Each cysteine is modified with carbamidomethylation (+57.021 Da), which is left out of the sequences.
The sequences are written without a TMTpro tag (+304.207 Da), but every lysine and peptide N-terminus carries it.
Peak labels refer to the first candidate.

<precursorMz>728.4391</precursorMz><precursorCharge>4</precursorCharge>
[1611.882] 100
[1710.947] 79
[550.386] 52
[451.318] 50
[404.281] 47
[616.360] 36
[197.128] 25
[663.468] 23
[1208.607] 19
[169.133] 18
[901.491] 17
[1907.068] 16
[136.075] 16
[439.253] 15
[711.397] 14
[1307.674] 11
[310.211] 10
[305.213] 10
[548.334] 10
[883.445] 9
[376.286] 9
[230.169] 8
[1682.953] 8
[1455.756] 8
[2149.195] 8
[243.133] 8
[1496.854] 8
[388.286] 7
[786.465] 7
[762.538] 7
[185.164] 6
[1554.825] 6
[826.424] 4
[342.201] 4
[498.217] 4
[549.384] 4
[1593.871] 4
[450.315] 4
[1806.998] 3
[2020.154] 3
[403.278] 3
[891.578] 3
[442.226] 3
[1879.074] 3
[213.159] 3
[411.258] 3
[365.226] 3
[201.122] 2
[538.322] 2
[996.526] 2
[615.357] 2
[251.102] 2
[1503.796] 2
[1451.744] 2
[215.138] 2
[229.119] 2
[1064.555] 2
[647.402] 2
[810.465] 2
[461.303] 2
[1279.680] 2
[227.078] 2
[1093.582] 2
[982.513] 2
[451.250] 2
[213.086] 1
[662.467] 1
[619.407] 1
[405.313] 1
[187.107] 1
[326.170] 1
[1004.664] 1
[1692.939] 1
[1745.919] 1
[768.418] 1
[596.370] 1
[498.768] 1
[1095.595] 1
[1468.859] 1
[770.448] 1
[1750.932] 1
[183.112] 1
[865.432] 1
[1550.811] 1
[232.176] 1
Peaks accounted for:
451.318,y1
550.386,y2
663.468,y3
762.538,y4
891.578,y5
1004.664,y6
404.281,b1
616.360,b3
786.465,b5
901.491,b6
1064.555,b7
1496.854,b8
1611.882,b9
1710.947,b10
1907.068,b12
2020.154,b13
2149.195,b14
1593.871,b9-H2O
1692.939,b10-H2O
376.286,a1
1468.859,a8
1682.953,a10
1879.074,a12
169.133,VP-CO internal
185.164,VI-CO internal
197.128,VP internal
201.122,DI-CO internal
213.086,PD internal
213.159,VI internal
215.138,IE-CO internal
229.119,DI internal
243.133,IE internal
310.211,PVI internal
326.170,PDI internal
342.201,VIE internal
439.253,PVIE internal
498.217,PDIGD internal
538.322,PVIEV internal
548.334,KD internal
596.370,YK internal
647.402,KDV internal
711.397,DYK internal
768.418,GDYK internal
810.465,YKDV internal
826.424,DYKD internal
136.075,imm Y
305.213,intact tag
Proposed peptide: VPDIGDYKDVPVIEVLVK
Match confidence: 99%
PTMs: only the fixed ones | Chemical formula: C117[13C]21H227N23[15N]6O37 | Precursor error: -0.9 ppm | Neutral mass: 2909.727 Da | Stretches of unproven order: P2-D3, I4-G5, P11-V12

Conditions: Cleavage enzyme: trypsin. Measured on Orbitrap Exploris 480. Fragment peaks have been charge-reduced to 1+ wherever their charge could be determined.